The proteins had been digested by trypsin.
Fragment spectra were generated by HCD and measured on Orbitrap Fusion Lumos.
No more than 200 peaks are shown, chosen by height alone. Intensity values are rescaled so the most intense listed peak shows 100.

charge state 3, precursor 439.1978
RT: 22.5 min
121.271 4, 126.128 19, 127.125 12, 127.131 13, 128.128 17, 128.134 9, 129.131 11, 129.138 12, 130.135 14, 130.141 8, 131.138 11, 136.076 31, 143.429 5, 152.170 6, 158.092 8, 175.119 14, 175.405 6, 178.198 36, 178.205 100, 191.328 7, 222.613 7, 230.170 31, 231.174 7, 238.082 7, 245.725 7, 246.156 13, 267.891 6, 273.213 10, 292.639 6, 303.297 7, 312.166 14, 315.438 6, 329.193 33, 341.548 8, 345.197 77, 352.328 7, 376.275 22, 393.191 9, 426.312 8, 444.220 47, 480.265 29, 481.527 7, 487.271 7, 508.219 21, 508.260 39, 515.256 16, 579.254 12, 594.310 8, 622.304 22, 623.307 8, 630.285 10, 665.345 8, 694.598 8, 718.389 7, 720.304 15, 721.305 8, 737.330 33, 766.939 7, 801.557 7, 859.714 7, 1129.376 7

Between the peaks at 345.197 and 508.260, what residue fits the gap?
A gap of 163.063 fits tyrosine (Y), residue mass 163.063.

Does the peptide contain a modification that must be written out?
Yes, it bears a TMT 6/10/11-plex tag on the N-terminus and oxidation on M7.

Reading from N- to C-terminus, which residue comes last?
That is arginine (R).

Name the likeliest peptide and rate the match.
(tmt)-DYNDADM(ox)AR, secure

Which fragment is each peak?
175.119 → y1+
246.156 → y2+
393.191 → y3+
508.219 → y4+
579.254 → y5+
345.197 → b1+
508.260 → b2+
622.304 → b3+
737.330 → b4+
158.092 → y1-NH3+
329.193 → y3-CH4SO+
444.220 → y4-CH4SO+
515.256 → y5-CH4SO+
630.285 → y6-CH4SO+
720.304 → b4-NH3+
480.265 → a2+
594.310 → a3+
136.076 → Imm-Y
230.170 → cleaved tag
126.128 → reporter ion
127.125 → reporter ion
127.131 → reporter ion
128.128 → reporter ion
128.134 → reporter ion
129.131 → reporter ion
129.138 → reporter ion
130.135 → reporter ion
130.141 → reporter ion
131.138 → reporter ion
231.174 → cleaved tag M+1
623.307 → b3+ M+1
721.305 → b4-NH3+ M+1

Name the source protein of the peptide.
LRP chaperone MESD (Mesd, Q9ERE7), residues 48 to 56.